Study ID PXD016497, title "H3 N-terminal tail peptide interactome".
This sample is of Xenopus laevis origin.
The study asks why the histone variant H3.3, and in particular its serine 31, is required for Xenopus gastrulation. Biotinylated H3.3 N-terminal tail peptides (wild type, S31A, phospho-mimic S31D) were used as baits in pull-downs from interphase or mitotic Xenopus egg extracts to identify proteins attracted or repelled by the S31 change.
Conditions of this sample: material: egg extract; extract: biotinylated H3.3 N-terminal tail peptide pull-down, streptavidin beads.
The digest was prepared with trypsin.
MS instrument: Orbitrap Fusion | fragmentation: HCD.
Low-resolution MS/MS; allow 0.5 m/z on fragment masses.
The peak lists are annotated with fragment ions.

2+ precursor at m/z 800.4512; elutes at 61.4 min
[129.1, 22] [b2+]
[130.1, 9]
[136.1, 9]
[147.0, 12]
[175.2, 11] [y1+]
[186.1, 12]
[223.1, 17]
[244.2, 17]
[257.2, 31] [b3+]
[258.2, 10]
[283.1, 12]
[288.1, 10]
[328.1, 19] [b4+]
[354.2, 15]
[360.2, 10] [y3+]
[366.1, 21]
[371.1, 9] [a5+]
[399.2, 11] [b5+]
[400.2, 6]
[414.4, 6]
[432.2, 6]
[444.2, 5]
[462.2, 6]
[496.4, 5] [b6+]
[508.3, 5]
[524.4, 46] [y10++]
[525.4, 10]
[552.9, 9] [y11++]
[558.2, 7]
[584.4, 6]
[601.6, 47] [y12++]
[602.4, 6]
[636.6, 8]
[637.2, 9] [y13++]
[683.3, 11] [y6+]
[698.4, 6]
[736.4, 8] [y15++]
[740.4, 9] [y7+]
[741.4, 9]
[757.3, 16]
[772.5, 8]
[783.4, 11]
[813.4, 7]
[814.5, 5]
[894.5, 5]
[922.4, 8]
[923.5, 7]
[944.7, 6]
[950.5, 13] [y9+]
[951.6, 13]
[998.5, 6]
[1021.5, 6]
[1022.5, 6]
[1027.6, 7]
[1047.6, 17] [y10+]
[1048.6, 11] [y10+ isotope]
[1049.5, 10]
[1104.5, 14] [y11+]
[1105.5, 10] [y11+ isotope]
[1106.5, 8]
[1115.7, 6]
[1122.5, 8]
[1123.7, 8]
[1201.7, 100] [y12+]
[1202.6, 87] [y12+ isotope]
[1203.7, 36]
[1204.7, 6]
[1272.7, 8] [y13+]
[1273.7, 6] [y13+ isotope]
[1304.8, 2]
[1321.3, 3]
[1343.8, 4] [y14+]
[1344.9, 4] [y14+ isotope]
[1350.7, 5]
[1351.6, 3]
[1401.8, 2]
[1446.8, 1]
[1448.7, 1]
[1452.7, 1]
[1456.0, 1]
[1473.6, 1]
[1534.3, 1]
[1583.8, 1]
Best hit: AGQAAPGPPLGPILGQR
Confidence in the match: 0.99
Chemical formula: C71H118N22O20
Order not shown by the fragments: A1-G2, P9-L10, P12-L14, G15-Q16